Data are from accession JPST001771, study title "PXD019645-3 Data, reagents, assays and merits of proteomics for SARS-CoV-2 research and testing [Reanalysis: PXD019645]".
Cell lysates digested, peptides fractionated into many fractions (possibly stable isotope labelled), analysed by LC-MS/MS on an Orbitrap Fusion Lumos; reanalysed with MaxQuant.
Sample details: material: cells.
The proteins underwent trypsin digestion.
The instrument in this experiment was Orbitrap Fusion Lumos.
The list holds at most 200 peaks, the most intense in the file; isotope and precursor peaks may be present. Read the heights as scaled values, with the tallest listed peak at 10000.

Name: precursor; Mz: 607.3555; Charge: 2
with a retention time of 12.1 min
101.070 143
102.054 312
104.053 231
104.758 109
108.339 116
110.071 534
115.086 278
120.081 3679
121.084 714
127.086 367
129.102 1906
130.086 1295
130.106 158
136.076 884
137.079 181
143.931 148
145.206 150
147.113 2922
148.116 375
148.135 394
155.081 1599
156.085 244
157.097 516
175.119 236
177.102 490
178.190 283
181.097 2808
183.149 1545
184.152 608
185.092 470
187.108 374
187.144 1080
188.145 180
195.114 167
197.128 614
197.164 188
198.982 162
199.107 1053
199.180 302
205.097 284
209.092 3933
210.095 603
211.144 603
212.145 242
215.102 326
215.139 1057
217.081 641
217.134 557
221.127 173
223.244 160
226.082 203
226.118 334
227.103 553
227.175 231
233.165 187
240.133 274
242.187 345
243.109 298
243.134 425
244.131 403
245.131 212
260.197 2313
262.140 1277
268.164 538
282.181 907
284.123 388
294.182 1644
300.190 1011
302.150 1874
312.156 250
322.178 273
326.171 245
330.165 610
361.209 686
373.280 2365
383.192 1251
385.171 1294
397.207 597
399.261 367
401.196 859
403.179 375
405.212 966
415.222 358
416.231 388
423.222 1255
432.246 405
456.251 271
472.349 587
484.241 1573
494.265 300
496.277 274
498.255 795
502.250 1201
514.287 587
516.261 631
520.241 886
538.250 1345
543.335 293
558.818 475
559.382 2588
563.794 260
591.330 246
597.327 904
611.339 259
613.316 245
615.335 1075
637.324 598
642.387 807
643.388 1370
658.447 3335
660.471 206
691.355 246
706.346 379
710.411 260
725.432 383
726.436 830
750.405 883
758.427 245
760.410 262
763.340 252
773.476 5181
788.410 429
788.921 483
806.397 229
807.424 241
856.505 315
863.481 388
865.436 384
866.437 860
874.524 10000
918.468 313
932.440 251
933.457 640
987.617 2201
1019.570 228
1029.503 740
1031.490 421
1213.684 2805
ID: EPITDVSVIIK (firm, 99%)
Formula: C55H96N12O18 | Calculated mass: 1212.6966 Da | Bond coverage: 9 of 10 | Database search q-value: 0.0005
Peak annotations: y1 (147.113) | y2 (260.197) | y3 (373.280) | y4 (472.349) | y5 (559.382) | y6 (658.447) | y7 (773.476) | y8 (874.524) | b2 (227.103) | y1-H2O (129.102) | y1-NH3 (130.086) | y2-H2O (242.187) | b2-H2O (209.092) | b3-H2O (322.178) | b4-H2O (423.222) | b5-H2O (538.250) | b6-H2O (637.324) | a1 (102.054) | a2 (199.107) | int. PI-CO (183.149) | int. VS (187.108) | int. IT-CO (187.144) | int. IT-H2O (197.128) | int. II-CO (199.180) | int. PI (211.144) | int. DV (215.102) | int. IT (215.139) | int. TD (217.081) | int. II (227.175) | int. SVI-H2O (282.181) | int. SVI (300.190) | int. ITD-H2O (312.156) | int. ITD (330.165) | int. VSVI (399.261) | int. TDVS (403.179) | int. PITDVS (613.316) | y1-H2O M+1 (130.106) | y1 M+1 (148.116) | int. IT-CO M+1 (188.145) | b2-H2O M+1 (210.095)